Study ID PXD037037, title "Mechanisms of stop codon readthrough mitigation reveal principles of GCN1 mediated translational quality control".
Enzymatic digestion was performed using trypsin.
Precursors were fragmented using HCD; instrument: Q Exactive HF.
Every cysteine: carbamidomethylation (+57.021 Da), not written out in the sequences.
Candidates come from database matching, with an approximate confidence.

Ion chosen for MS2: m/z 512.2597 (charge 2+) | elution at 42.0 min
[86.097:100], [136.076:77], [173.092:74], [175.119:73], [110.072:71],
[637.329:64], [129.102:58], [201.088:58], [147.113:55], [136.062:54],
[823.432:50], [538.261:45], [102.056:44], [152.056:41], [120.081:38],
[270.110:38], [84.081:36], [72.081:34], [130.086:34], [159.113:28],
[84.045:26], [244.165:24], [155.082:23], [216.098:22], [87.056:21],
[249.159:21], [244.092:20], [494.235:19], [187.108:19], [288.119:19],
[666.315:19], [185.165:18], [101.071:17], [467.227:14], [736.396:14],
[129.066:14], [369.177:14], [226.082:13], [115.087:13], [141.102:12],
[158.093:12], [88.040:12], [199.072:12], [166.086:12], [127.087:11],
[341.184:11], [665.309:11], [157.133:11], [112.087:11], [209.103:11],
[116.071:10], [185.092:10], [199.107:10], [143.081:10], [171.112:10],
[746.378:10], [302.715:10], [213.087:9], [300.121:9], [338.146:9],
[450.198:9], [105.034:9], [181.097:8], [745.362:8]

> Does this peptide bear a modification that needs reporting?
None to report.

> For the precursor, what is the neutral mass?
M = (m/z − 1.00728) × 2 = 1022.505 Da.

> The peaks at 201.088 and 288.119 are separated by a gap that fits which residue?
The residue mass of serine (S) is 87.032, which matches the gap of 87.031.

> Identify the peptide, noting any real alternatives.
AESVVAYER, high

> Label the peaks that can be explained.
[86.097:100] n/a, [136.076:77] immonium Y, [173.092:74] a2, [175.119:73] y1, [110.072:71] n/a,
[637.329:64] y5, [129.102:58] n/a, [201.088:58] b2, [147.113:55] n/a, [136.062:54] n/a,
[823.432:50] y7, [538.261:45] y4, [102.056:44] immonium E, [152.056:41] n/a, [120.081:38] n/a,
[270.110:38] b3-H2O, [84.081:36] n/a, [72.081:34] immonium V, [130.086:34] n/a, [159.113:28] n/a,
[84.045:26] immonium E-H2O, [244.165:24] n/a, [155.082:23] n/a, [216.098:22] n/a, [87.056:21] n/a,
[249.159:21] n/a, [244.092:20] n/a, [494.235:19] n/a, [187.108:19] n/a, [288.119:19] b3,
[666.315:19] n/a, [185.165:18] n/a, [101.071:17] n/a, [467.227:14] y3, [736.396:14] y6,
[129.066:14] n/a, [369.177:14] b4-H2O, [226.082:13] n/a, [115.087:13] n/a, [141.102:12] n/a,
[158.093:12] y1-NH3, [88.040:12] n/a, [199.072:12] n/a, [166.086:12] n/a, [127.087:11] n/a,
[341.184:11] n/a, [665.309:11] n/a, [157.133:11] n/a, [112.087:11] immonium R-NH3, [209.103:11] n/a,
[116.071:10] n/a, [185.092:10] n/a, [199.107:10] n/a, [143.081:10] n/a, [171.112:10] n/a,
[746.378:10] n/a, [302.715:10] n/a, [213.087:9] n/a, [300.121:9] n/a, [338.146:9] n/a,
[450.198:9] y3-NH3, [105.034:9] n/a, [181.097:8] n/a, [745.362:8] n/a

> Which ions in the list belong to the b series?
b2 and b3.